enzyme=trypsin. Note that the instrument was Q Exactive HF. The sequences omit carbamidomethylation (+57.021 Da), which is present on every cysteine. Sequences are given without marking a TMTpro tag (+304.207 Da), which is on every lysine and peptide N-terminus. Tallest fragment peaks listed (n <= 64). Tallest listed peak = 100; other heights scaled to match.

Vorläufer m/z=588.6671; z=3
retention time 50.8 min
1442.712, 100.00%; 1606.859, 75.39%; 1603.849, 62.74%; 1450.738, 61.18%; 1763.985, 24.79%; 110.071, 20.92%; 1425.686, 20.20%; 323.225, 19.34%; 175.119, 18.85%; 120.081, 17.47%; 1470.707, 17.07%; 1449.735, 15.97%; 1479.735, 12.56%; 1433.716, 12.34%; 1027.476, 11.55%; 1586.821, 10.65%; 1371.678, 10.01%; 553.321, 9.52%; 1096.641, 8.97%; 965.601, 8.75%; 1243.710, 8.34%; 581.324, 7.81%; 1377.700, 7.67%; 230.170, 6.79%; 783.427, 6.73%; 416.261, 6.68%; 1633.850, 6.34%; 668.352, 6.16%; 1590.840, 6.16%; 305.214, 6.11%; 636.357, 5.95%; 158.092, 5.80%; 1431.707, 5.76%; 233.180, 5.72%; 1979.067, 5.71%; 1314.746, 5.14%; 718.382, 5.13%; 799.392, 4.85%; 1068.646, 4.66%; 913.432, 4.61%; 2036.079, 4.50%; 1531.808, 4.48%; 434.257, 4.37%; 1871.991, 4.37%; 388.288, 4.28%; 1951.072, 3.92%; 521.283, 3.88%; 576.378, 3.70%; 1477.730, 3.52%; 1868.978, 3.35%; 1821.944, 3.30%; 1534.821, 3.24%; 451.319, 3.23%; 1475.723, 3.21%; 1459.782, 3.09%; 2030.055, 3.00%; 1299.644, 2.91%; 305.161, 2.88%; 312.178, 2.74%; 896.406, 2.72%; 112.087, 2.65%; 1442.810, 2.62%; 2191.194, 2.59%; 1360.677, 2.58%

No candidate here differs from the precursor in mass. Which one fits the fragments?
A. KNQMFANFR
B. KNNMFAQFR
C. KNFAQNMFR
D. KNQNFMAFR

B, sequence KNNMFAQFR.

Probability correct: 0.99
Peak assignments: R-NH3 immonium (112.087), F immonium (120.081), y1-NH3 (158.092), y1 (175.119), y2-NH3 (305.161), cleaved tag (305.214), y4 (521.283), y5 (668.352), y6 (799.392), y7-NH3 (896.406), y7 (913.432), b3 (965.601), y8 (1027.476), a4 (1068.646), b4 (1096.641), b5 (1243.710), b6 (1314.746), b7 (1442.810), p (1763.985)